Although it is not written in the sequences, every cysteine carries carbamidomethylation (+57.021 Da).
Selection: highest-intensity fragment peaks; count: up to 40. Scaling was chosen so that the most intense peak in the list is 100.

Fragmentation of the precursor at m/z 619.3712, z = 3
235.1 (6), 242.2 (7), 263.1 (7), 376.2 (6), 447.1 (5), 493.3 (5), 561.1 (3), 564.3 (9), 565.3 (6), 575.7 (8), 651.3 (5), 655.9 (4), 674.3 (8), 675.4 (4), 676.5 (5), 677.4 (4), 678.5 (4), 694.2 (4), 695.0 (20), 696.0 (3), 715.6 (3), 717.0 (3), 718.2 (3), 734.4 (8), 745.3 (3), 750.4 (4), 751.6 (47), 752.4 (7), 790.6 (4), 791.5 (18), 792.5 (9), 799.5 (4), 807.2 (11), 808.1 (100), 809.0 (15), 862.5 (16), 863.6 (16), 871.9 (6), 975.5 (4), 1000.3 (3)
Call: LQILSLR(+10.01)DNDLISLPK(+8.01)
Probability correct: 0.90
Formula: C70[13C]12H144N16[15N]6O25
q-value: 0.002
Protein match: Ras suppressor protein 1 (RSU1, Q15404)
Position in protein: 159-174
Protein's organism: Homo sapiens
Observed mass: 1855.092 Da
Residues whose order the peaks leave open: L1-Q2, S5-D10, L11-K16
Fragment assignments: 678.5 = y6 | 695.0 = y12^2+ | 751.6 = y13^2+ | 808.1 = y14^2+ | 242.2 = b2

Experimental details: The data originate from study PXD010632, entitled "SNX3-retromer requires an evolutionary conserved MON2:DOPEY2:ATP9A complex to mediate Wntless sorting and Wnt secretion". Sampled organism(s): Homo sapiens. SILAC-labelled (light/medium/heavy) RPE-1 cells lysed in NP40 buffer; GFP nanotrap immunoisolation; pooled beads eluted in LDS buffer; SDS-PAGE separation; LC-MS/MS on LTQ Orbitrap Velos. Conditions of this sample: strain: RPE-1; material: cell lysate; extract: GFP nanotrap immunoprecipitation; silac channels: GFP (light), GFP-SNX3 (medium), GFP-SNX12 (heavy). Cleaved with trypsin. Which instrument and fragmentation? LTQ Orbitrap Velos and CID. Low-resolution MS/MS; allow 0.5 m/z on fragment masses.